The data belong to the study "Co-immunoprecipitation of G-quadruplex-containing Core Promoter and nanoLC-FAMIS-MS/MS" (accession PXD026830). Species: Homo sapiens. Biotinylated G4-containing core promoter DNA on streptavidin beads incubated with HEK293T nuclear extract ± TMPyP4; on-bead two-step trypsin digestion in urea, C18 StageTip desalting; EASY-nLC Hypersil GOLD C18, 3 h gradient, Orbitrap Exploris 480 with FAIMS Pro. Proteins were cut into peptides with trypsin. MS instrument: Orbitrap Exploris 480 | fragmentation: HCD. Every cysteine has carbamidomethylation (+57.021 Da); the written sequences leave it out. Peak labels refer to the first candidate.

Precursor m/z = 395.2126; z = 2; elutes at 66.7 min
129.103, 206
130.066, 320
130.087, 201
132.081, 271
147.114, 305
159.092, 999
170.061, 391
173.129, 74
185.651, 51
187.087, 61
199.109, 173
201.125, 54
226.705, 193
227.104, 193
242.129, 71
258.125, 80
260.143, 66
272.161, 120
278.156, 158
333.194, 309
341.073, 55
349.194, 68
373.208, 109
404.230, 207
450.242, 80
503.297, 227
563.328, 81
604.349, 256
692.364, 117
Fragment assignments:
mz,ion
129.103,y1-H2O
130.087,y1-NH3
147.114,y1
199.109,a2
227.104,b2
260.143,y2-H2O
278.156,y2
349.194,y3
450.242,y4
563.328,y5
692.364,y6
Possible sequences:
- PEITAMK [0.99]
Modifications: none | Explained intensity: 30% | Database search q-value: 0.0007 | Protein match: DNA topoisomerase 2-beta (TOP2B, Q02880) | Neutral mass: 788.411 Da | Residues whose order the peaks leave open: none